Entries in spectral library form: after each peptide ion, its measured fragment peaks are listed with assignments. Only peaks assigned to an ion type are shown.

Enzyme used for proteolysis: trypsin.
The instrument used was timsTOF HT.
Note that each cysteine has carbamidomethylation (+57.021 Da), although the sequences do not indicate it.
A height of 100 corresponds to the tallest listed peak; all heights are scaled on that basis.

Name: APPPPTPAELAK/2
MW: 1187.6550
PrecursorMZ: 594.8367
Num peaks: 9
363.205 2 b4
628.371 18 y6
729.422 3 y7
826.468 23 y8
840.431 2 b9-H2O
923.519 55 y9
1002.563 2 y10-H2O
1020.575 100 y10
1117.627 37 y11
Estimated confidence: very high, 99%

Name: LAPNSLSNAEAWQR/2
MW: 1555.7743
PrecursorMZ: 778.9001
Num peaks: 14
412.219 1 int PNSL
560.297 2 y4
596.339 4 b6
677.831 2 y12-H2O++
678.321 4 y12-NH3++
760.370 2 y6
874.418 4 y7
961.449 8 y8
1074.518 1 y9
1355.640 7 y12-NH3
1372.664 100 y12
1426.679 1 y13-NH3
1443.699 7 y13
1556.786 25 prec
Estimated confidence: very high, 99%